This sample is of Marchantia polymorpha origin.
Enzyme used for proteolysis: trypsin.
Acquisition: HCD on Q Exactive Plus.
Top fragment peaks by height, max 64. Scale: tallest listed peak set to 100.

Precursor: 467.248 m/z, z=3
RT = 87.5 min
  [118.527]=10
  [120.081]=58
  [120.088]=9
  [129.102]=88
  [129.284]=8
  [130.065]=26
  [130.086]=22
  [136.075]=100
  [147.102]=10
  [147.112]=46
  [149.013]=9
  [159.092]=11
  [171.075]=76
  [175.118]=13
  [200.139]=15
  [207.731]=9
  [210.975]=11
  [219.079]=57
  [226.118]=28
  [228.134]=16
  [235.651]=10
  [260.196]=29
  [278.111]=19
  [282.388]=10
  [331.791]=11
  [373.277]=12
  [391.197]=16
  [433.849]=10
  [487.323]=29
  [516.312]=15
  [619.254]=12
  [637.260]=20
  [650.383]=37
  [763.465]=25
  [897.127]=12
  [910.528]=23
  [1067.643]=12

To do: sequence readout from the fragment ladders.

The neutral mass of the precursor (m/z 467.248, 3+) is 1398.722 Da.

The y-ion series, read from the C-terminus, with a start of 19.018 (water plus a proton):
y1 147.112: +128.094 = K
y2 260.196: +113.084 = L/I
y3 373.277: +113.081 = L/I
y4 487.323: +114.046 = N
y5 650.383: +163.060 = Y
y6 763.465: +113.082 = L/I
y7 910.528: +147.063 = F
Last y ion to MH+: 489.20 = residues left unassigned

Combined: (489.20 Da)FLYNLLK. These steps give only the mass of each gap. L stands for leucine or isoleucine, which have the same mass.

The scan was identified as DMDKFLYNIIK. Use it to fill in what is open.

489.20 Da is DMDK, whose residues add up to 489.189.
Its calculated mass is 1398.722 Da, and the precursor gives 1398.722.

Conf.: 99%
Annotation: 147.112 = y1, 260.196 = y2, 373.277 = y3, 487.323 = y4, 650.383 = y5, 763.465 = y6, 910.528 = y7, 637.260 = b5, 129.102 = y1-H2O, 130.086 = y1-NH3, 235.651 = y4-NH3++, 619.254 = b5-H2O, 219.079 = a2, 200.139 = internal-NI-CO, 228.134 = internal-NI, 278.111 = internal-YN, 391.197 = internal-DKF, 120.081 = immonium F, 136.075 = immonium Y